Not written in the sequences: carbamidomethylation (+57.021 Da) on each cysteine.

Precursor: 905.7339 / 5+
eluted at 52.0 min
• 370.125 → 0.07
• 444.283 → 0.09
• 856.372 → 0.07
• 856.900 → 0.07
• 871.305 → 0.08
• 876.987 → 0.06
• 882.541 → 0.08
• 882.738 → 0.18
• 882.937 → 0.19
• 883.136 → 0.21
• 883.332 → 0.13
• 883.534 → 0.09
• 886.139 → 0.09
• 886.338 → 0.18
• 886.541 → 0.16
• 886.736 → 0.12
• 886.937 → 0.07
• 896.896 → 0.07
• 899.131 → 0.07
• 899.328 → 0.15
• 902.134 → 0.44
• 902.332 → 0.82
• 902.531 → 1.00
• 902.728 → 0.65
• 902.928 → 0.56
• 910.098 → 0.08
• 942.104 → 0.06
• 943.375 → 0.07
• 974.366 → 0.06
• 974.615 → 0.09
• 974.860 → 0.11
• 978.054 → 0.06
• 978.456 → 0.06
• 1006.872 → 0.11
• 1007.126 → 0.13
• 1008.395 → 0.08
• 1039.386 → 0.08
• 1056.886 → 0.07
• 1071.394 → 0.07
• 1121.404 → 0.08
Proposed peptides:
- QDEEEEEEEEKDYDVEEEEEEEEGHADS(+79.97)EEEDDKER (possible, 60%)
- something else (possible, 40%)
Neutral mass: 4523.633 Da
Identified fragments:
* 1056.886 = y17^2+
* 1121.404 = y18^2+
* 876.987 = y21^3+
* 899.328 = b14^2+
* 943.375 = y16-H3PO4^2+
* 871.305 = b7-H2O
* 886.139 = prec-H3PO4^5+
* 902.134 = prec-H2O^5+
* 902.332 = prec-NH3^5+
* 886.338 = prec-H3PO4^5+ 13C
* 886.541 = prec-H3PO4^5+ 13C2
* 886.736 = prec-H3PO4^5+ 13C3
* 902.531 = prec-NH3^5+ 13C
* 902.728 = prec-NH3^5+ 13C2
* 902.928 = prec-NH3^5+ 13C3

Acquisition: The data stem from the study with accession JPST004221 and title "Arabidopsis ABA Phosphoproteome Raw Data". This sample is of Arabidopsis thaliana origin. Sample conditions: strain: Col-0; genotype: wild type; material: shoot; treatment: abscisic acid (ABA); dose: 50 µM; time: 90 min; extract: phosphopeptide enrichment (HAMMOC). For digestion, trypsin was used. Spectra were recorded on Q Exactive using HCD fragmentation.